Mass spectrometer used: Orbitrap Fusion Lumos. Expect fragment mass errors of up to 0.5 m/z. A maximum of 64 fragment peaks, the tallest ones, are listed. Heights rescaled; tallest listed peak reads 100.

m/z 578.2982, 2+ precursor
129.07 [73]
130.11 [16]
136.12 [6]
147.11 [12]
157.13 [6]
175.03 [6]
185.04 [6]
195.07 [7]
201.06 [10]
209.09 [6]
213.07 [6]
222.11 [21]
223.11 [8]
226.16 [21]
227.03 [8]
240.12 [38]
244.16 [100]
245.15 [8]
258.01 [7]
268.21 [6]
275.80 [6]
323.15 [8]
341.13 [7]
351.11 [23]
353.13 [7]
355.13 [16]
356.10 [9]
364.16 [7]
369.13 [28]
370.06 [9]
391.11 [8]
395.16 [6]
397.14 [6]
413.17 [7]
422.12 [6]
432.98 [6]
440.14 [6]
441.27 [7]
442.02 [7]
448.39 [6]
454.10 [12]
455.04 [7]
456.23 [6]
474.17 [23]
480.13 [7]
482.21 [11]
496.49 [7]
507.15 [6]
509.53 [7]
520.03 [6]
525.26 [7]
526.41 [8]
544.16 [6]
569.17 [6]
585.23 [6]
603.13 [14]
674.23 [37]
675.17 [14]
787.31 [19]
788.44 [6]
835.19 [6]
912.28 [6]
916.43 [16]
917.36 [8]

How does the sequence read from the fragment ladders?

Precursor: m/z 578.2982; charge: 2+; neutral mass: 1154.582 Da.

For the y series, read from the C-terminus and start from water plus a proton (19.018):
y1 147.11: +128.09 = K/Q
y2 244.16: +97.05 = P
y4 474.17: +230.01 = a gap that fits D + D, or E + T, or M + V (order open)
y5 603.13: +128.96 = E
y6 674.23: +71.10 = A
y7 787.31: +113.08 = L/I
y8 916.43: +129.12 = E
From the last y ion to the whole peptide (MH+): 239.16 = an open gap

We read the b series from the N-terminus, starting from a proton (1.007):
b 240.12: +239.11 = an open gap
b 369.13: +129.01 = E
b 482.21: +113.08 = L/I
b 912.28: +430.07 = an open gap
Gap from the last b ion to MH+ - H2O: 225.30 = a gap that fits K/Q + P (order open)

Putting the steps together: {239.11}ELAE{230.01}P(K/Q). This is not a full sequence. Leu and Ile weigh the same, so both are written L.

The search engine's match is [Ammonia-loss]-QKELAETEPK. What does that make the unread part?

The gap of 239.11 is [Ammonia-loss]-QK, calculated 239.127.
The gap of 230.01 is TE, calculated 230.090.
Its calculated mass is 1154.582 Da, and the precursor gives 1154.582.

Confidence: 99%
Peak identities: 129.07 y1-H2O | 147.11 y1 | 222.11 b2-H2O | 226.16 y2-H2O | 240.12 b2 | 244.16 y2 | 341.13 a3 | 351.11 b3-H2O | 355.13 y3-H2O | 369.13 b3 | 370.06 b3 iso1 | 474.17 y4 | 482.21 b4 | 525.26 a5 | 585.23 y5-H2O | 603.13 y5 | 674.23 y6 | 675.17 y6 iso1 | 787.31 y7 | 788.44 y7 iso1 | 912.28 b8 | 916.43 y8 | 917.36 y8 iso1